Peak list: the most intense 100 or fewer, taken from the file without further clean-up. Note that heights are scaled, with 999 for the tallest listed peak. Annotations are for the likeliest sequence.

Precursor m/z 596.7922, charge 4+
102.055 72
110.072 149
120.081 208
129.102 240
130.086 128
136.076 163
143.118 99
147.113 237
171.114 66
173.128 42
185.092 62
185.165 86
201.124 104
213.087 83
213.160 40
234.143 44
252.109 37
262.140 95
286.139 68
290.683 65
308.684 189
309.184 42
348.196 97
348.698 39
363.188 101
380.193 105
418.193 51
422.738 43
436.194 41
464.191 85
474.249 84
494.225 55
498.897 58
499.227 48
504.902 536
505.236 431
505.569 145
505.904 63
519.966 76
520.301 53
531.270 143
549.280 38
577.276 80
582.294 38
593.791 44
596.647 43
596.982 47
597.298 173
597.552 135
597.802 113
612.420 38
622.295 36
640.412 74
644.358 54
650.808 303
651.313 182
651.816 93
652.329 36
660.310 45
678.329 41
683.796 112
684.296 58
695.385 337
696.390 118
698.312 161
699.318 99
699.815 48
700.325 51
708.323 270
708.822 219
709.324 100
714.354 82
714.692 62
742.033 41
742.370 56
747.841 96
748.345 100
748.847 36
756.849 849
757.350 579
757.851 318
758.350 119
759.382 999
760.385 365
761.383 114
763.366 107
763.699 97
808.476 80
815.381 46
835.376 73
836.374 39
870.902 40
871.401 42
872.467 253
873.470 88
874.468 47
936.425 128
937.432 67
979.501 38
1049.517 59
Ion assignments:
147.113,y1
262.140,y2
363.188,y3
494.225,y4
698.312,y6
835.376,y7
418.193,y7++
936.425,y8
1049.517,y9
593.791,y10++
622.295,y11++
650.808,y12++
708.323,y13++
756.849,y14++
504.902,y14+++
870.902,y16++
474.249,b4
531.270,b5
644.358,b6
759.382,b7
380.193,b7++
872.467,b8
129.102,y1-H2O
130.086,y1-NH3
747.841,y14-H2O++
748.345,y14-NH3++
695.385,b7-CH4SO
143.118,internal GL-CO
171.114,internal GL
185.092,internal PD-CO
213.087,internal PD
252.109,internal GGH
286.139,internal GLD
464.191,internal PDGGH
577.276,internal PDGGHL
110.072,Imm-H
120.081,Imm-F
505.236,y14+++ M+1
505.569,y14+++ M+2
505.904,y14+++ M+3
651.313,y12++ M+1
651.816,y12++ M+2
696.390,b7-CH4SO M+1
699.318,y6 M+1
700.325,y6 M+2
708.822,y13++ M+1
709.324,y13++ M+2
748.847,y14-NH3++ M+1
757.350,y14++ M+1
757.851,y14++ M+2
758.350,y14++ M+3
760.385,b7 M+1
761.383,b7 M+2
836.374,y7 M+1
871.401,y16++ M+1
873.470,b8 M+1
874.468,b8 M+2
937.432,y8 M+1
Interpretation: GRIM[+15.9949]GLDLPDGGHLTHGFMTDK (prob. 0.99)
Modified residues: oxidation on M4; Molecular formula: C102H162N30O32S2; Calculated monoisotopic mass: 2383.1413 Da; Bond coverage: 17 of 21

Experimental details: The sample was sourced from Homo sapiens. Experimental condition: method: Q Exactive, LC-MS/MS. The spectra were recorded with HCD fragmentation.